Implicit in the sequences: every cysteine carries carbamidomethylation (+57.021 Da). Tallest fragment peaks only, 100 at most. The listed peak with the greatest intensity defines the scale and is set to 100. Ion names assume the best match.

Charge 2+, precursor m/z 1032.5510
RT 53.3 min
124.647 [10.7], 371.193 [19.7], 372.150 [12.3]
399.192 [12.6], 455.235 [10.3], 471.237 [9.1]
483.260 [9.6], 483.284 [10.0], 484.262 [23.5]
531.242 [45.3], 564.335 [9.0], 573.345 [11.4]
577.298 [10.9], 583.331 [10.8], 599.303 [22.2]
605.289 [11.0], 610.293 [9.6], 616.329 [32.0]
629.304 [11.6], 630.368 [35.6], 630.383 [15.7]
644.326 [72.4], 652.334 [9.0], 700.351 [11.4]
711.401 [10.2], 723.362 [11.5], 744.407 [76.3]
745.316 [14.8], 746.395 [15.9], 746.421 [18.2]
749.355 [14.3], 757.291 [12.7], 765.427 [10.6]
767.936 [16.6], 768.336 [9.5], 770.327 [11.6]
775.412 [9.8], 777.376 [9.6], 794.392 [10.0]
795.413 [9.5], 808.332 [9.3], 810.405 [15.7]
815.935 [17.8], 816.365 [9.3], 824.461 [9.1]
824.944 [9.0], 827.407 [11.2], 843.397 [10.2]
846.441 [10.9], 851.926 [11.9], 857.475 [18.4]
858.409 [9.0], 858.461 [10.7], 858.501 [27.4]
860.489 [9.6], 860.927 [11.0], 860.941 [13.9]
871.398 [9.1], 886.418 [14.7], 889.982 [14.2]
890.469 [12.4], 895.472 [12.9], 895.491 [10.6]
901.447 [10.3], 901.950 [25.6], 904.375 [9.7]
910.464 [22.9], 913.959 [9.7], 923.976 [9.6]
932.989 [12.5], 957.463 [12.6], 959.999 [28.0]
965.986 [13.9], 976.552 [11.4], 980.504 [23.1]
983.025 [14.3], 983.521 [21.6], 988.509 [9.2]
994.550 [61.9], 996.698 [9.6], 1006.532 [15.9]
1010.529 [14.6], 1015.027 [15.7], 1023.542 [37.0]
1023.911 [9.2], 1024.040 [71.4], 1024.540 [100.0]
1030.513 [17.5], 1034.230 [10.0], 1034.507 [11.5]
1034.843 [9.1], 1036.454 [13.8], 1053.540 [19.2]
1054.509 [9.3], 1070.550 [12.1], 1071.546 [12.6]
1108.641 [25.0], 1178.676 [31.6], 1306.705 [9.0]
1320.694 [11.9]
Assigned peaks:
- y6, 630.38
- y15^2, 824.46
- y18^2, 983.03
- b5, 531.24
- b6, 644.33
- b9, 957.46
- b10, 1070.55
- b12, 1320.69
- b16^2, 846.44
- y9-H2O, 976.55
- b4-H2O, 399.19
- b12-NH3^2, 652.33
- a6, 616.33
- prec-NH3^2, 1024.04
- y18^2 isotope, 983.52
- prec-NH3^2 isotope, 1024.54
- b10 isotope, 1071.55
Best candidate: VTSENINQAIHINGSIVVK[Formyl]
Match confidence: 85%
Other contenders: anything else [15%]
Mods: formylation on K19
Calculated monoisotopic mass: 2063.1011 Da
Cleavages seen: 9 of 18
Measured neutral mass: 2063.087 Da
Order not fixed by the main ion series: T2-E4, N7-A9, H11-I12, G14-I16, V17-K19

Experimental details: Species: Adineta vaga. Bdelloid rotifer Adineta vaga was exposed to X-ray radiation and its soluble proteome was compared with non-irradiated animals at several times after irradiation. The aim was to find proteins induced by ionizing radiation, such as a horizontally acquired DNA ligase. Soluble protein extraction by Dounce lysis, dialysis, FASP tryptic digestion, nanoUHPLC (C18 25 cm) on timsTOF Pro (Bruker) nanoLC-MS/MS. Sample details: material: whole animal soluble protein extract. Enzymatic digestion was performed using trypsin. Spectra from timsTOF Pro.